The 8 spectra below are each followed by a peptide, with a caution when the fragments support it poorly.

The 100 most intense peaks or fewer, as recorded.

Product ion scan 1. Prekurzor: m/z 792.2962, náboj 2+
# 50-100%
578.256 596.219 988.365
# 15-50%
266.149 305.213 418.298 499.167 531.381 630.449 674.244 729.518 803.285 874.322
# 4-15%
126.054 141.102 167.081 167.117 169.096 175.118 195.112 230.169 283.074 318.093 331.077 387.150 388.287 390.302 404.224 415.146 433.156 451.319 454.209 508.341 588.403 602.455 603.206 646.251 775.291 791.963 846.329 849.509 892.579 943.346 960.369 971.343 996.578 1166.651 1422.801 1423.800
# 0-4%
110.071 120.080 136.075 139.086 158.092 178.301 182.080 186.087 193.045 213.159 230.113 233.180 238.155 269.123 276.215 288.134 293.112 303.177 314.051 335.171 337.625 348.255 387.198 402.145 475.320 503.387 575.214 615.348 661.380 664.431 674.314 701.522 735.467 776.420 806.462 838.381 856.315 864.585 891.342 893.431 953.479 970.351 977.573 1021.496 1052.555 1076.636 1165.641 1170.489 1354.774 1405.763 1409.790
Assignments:
182.08 y1 +Y
331.08 y2 +C[+45.9877]
499.17 y4 +PA
596.22 y5 +P
454.21 b1 +[+304.2071]-C[+45.9877]
603.21 b2 +C[+45.9877]
674.24 b3 +A
803.29 b4 +E
874.32 b5 +A
988.37 b6 +N
856.32 b5-H2O
970.35 b6-H2O
971.34 b6-NH3
575.21 a2
646.25 a3
775.29 a4
846.33 a5
960.37 a6
266.15 int(PPA)
318.09 int(PAC[+45.9877])
415.15 int(PPAC[+45.9877])
136.08 Imm-Y
305.21 whole tag
Candidate sequences:
#1 [+304.2071]-C[+45.9877]C[+45.9877]AEANPPAC[+45.9877]Y 90%

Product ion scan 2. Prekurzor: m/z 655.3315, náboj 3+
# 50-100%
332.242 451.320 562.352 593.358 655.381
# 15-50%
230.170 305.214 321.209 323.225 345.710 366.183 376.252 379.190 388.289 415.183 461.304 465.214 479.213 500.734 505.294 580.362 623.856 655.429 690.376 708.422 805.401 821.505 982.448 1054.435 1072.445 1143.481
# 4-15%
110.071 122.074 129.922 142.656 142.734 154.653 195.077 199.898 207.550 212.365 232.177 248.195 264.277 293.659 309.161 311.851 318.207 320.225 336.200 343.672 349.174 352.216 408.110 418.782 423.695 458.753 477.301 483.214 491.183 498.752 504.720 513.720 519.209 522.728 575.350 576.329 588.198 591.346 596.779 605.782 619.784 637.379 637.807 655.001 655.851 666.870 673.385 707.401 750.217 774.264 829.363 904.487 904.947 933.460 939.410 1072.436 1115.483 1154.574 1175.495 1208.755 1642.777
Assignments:
451.32 y1 +K[+304.2071]
580.36 y2 +E
708.42 y3 +Q
821.51 y4 +I
637.81 y8^2+
376.25 b1 +[+304.2071]-A
505.29 b2 +E
576.33 b3 +A
690.38 b4 +N
829.36 b5 +D[+23.9581]
1072.45 b7 +QD
1143.48 b8 +A
562.35 y2-H2O
345.71 y3-H2O^2+
939.41 b6-H2O
1054.44 b7-H2O
477.30 a2
1115.48 a8
305.21 whole tag
Candidate sequences:
#1 [+304.2071]-AEANDQDAIQEK[+304.2071] plus an aluminium ion in place of three protons (+23.958 Da), site not determined 90%

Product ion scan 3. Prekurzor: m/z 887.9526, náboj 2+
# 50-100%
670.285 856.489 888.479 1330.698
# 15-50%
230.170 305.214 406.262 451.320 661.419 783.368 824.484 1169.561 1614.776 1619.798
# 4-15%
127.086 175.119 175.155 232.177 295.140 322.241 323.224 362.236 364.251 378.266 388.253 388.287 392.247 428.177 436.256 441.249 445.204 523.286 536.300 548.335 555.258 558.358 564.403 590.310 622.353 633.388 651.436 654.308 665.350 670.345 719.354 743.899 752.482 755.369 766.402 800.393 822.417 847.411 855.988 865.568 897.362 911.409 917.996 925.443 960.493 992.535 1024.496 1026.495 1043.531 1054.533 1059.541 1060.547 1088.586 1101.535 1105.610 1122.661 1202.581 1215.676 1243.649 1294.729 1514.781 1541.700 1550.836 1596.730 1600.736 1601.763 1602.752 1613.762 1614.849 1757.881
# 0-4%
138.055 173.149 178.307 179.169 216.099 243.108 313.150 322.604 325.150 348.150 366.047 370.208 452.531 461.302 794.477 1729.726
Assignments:
348.15 y3 +SQN
445.20 y4 +P
992.54 y6 +K[+304.2071]D
1105.61 y7 +I
406.26 b1 +[+304.2071]-T
555.26 b2 +C[+45.9877]
670.29 b3 +D
783.37 b4 +I
1215.68 b5 +K[+304.2071]
1330.70 b6 +D
1514.78 b8 +PS
243.11 y2-H2O
428.18 y4-NH3
1088.59 y7-NH3
378.27 a1
755.37 a4
295.14 int(PSQ-H2O)
313.15 int(PSQ)
661.42 int(DIK[+304.2071])
305.21 whole tag
Candidate sequences:
#1 [+304.2071]-TC[+45.9877]DIK[+304.2071]DPSQN 90%

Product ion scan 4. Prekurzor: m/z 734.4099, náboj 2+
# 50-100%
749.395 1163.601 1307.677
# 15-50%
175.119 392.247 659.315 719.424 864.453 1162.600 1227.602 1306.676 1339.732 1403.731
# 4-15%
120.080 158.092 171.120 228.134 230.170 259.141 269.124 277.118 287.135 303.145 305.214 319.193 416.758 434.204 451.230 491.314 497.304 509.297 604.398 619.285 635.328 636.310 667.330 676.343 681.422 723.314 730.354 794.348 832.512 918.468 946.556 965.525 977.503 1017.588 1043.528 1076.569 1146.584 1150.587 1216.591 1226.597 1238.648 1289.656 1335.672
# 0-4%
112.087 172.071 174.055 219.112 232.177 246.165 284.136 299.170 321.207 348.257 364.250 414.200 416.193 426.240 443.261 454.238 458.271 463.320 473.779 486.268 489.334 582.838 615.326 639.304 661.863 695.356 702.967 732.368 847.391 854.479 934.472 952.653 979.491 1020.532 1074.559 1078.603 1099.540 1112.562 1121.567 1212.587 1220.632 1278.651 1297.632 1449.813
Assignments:
175.12 y1 +R
451.23 y3 +FE
636.31 y5 +NA
749.40 y6 +L
977.50 y8 +LD
1076.57 y9 +V
392.25 b1 +[+304.2071]-S
491.31 b2 +V
604.40 b3 +L
719.42 b4 +D
832.51 b5 +L
946.56 b6 +N
1017.59 b7 +A
158.09 y1-NH3
287.14 y2-NH3
434.20 y3-NH3
619.29 y5-NH3
732.37 y6-NH3
847.39 y7-NH3
364.25 a1
463.32 a2
299.17 int(LNA)
414.20 int(DLNA)
112.09 Imm-R-NH3
120.08 Imm-F
305.21 whole tag
Candidate sequences:
#1 [+304.2071]-SVLDLNAFER 99%
PTMs: a TMTpro tag on the N-terminus
Mass error: -0.1 ppm
Specificity: one end was not made by the enzyme

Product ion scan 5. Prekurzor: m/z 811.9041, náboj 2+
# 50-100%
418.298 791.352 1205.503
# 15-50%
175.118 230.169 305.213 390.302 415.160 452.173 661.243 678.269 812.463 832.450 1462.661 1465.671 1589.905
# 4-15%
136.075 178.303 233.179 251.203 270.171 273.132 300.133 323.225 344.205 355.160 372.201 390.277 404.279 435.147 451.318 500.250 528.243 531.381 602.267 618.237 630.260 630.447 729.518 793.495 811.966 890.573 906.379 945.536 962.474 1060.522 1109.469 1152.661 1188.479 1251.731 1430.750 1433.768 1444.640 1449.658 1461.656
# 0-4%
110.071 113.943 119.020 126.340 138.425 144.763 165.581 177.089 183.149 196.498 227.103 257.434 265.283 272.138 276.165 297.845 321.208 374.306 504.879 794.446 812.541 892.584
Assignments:
175.12 y1 +R
452.17 y3 +QC[+45.9877]
678.27 y5 +PE
791.35 y6 +I
906.38 y7 +D
1205.50 y9 +PW[+15.9949]
418.30 b1 +[+304.2071]-L
832.45 b4 +PW[+15.9949]D
945.54 b5 +I
435.15 y3-NH3
661.24 y5-NH3
1188.48 y9-NH3
390.30 a1
227.10 int(PE)
272.14 int(PW[+15.9949]-CO)
300.13 int(PW[+15.9949])
355.16 int(PEQ)
415.16 int(PW[+15.9949]D)
528.24 int(PW[+15.9949]DI)
305.21 whole tag
Candidate sequences:
#1 [+304.2071]-LPW[+15.9949]DIPEQC[+45.9877]R 25%
#2 [+304.2071]-LP[+15.9949]WDIPEQC[+45.9877]R 15%

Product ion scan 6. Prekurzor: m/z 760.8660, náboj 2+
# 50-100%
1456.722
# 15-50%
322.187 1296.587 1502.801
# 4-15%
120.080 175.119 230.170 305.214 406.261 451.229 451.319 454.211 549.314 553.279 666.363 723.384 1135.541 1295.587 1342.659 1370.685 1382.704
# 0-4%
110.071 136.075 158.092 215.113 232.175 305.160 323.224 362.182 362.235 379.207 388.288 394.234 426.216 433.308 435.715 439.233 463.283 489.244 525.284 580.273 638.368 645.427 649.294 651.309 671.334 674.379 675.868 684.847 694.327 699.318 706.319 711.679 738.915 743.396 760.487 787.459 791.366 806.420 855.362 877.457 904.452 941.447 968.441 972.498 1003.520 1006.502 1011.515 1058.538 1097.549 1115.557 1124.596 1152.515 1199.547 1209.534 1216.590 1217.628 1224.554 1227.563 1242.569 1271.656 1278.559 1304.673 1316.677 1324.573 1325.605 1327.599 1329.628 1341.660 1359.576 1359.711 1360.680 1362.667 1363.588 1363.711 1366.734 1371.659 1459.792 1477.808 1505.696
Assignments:
175.12 y1 +R
322.19 y2 +F
451.23 y3 +E
580.27 y4 +E
651.31 y5 +A
855.36 y7 +GM[+15.9949]
968.44 y8 +L
454.21 b1 +[+304.2071]-C[+45.9877]
553.28 b2 +V
666.36 b3 +L
723.38 b4 +G
1199.55 b8
158.09 y1-NH3
305.16 y2-NH3
791.37 y7-CH4SO
904.45 y8-CH4SO
1003.52 y9-CH4SO
806.42 b5-CH4SO
877.46 b6-CH4SO
1006.50 b7-CH4SO
1135.54 b8-CH4SO
426.22 a1
525.28 a2
638.37 a3
120.08 Imm-F
305.21 whole tag
Candidate sequences:
#1 [+304.2071]-C[+45.9877]VLGM[+15.9949]AEEFR 90%

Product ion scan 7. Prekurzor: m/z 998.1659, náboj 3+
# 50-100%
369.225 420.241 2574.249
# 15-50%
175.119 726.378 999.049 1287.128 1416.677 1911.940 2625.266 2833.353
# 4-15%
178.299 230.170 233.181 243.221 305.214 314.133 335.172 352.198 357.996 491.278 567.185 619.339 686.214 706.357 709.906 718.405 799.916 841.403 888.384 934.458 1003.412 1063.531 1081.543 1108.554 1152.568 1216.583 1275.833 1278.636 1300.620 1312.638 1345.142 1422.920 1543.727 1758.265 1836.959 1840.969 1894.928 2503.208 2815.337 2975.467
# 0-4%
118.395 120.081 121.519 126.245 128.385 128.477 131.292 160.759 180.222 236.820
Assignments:
175.12 y1 +R
369.23 y3 +PP
726.38 y6 +EVE
841.40 y7 +D
799.92 y15^2+
1911.94 y18 +PSE
1287.13 y25^2+
420.24 b1 +[+304.2071]-N[+0.9840]
491.28 b2 +A
619.34 b4 +AG
718.41 b5 +V
1081.54 b8 +FSE
1312.64 b23^2+
352.20 y3-NH3
1152.57 y10-NH3
1894.93 y18-NH3
1063.53 b8-H2O
314.13 int(SEP)
120.08 Imm-F
305.21 whole tag
Candidate sequences:
#1 [+304.2071]-N[+0.9840]AAGVFSEPSESTGAITARDEVEPPR 90%
PTMs: a TMTpro tag on the N-terminus and deamidation on N1
Mass error: +0.4 ppm

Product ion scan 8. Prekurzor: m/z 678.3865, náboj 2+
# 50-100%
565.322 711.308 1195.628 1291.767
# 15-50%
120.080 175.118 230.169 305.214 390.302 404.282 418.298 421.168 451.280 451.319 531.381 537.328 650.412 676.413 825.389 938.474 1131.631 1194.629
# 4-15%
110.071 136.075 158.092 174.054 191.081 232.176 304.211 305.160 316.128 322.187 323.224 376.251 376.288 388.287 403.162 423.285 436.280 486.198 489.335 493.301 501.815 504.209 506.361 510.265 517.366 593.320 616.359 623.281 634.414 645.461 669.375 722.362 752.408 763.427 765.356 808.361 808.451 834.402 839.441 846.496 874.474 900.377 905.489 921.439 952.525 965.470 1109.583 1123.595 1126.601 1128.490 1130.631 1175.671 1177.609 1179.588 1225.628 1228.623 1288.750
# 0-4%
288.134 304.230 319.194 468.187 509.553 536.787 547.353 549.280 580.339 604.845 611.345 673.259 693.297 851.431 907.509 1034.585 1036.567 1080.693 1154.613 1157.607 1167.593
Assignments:
175.12 y1 +R
322.19 y2 +F
510.27 y4 +ST
825.39 y6 +PW[+31.9898]
938.47 y7 +L
418.30 b1 +[+304.2071]-I
531.38 b2 +L
846.50 b4 +PW[+31.9898]
1034.59 b6 +ST
158.09 y1-NH3
305.16 y2-NH3
711.31 y5-NH3
808.36 y6-NH3
921.44 y7-NH3
390.30 a1
669.38 p-H2O^2+
403.16 int(PW[+31.9898]S)
504.21 int(PW[+31.9898]ST)
120.08 Imm-F
305.21 whole tag
Candidate sequences:
#1 [+304.2071]-ILPW[+31.9898]STFR 90%
PTMs: a TMTpro tag on the N-terminus and dioxidation on W4
Mass error: +1.1 ppm

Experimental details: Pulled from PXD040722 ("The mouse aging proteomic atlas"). The sample material stems from Mus musculus. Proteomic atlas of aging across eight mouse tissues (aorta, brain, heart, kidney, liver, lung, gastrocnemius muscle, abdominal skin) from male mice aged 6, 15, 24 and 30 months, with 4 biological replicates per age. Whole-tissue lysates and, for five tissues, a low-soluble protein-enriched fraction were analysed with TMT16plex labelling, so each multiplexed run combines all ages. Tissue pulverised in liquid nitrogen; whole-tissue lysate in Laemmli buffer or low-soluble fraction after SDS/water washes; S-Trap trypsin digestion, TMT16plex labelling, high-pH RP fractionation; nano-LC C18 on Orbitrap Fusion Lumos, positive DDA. Enzymatic digestion was performed using trypsin. MS/MS acquired on Orbitrap Fusion Lumos.